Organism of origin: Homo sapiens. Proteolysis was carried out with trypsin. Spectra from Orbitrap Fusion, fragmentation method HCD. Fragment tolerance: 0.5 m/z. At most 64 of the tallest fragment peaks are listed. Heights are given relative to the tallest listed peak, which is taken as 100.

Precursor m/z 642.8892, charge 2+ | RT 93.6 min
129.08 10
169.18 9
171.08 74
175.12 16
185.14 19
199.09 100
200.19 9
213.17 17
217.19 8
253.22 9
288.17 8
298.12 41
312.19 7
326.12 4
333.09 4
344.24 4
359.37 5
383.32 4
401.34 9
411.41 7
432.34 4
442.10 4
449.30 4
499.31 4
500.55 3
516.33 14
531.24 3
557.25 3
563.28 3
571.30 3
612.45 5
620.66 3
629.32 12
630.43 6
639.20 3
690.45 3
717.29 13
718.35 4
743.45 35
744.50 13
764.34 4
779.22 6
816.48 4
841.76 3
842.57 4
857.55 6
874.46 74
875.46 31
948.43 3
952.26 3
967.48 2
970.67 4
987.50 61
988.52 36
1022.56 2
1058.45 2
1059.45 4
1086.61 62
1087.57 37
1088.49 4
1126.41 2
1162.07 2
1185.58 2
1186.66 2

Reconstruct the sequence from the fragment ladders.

Converting the precursor at m/z 642.8892 (2+) to neutral mass gives 1283.764 Da.

y ladder from the C-terminus, baseline water + proton = 19.018:
y1 175.12: +156.10 = R
y2 288.17: +113.05 = L/I
y3 401.34: +113.17 = L/I
y4 516.33: +114.99 = D
y5 629.32: +112.99 = L/I
y6 743.45: +114.13 = N
y7 874.46: +131.01 = M
y8 987.50: +113.04 = L/I
y9 1086.61: +99.11 = V
Subtract the last y ion from the whole peptide (MH+): 198.16 = a gap that may be P + T, or V + V (this step gives no order)

The b ions, taken from the N-terminus, build up from a proton (1.007):
b2 199.09: +198.08 = a gap that may be P + T, or V + V (this step gives no order)
b3 298.12: +99.03 = V
b4 411.41: +113.29 = L/I

The steps fix [gap 198.08]VLMNLDLLR, where a mass stands for residues that they leave open. I and L are not distinguished.

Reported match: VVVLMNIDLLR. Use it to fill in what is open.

VV weighs 198.137, for the gap of 198.08.
Calculated mass 1283.764 Da; observed 1283.764 Da.

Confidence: 0.99
Matched peaks: {"a2": 171.08, "y1": 175.12, "b2": 199.09, "y2": 288.17, "b3": 298.12, "y3": 401.34, "b4": 411.41, "y4-NH3": 499.31, "y4": 516.33, "y5-NH3": 612.45, "y5": 629.32, "y5+i": 630.43, "y6": 743.45, "y6+i": 744.50, "y7": 874.46, "y7+i": 875.46, "y8": 987.50, "y8+i": 988.52, "y9": 1086.61, "y9+i": 1087.57}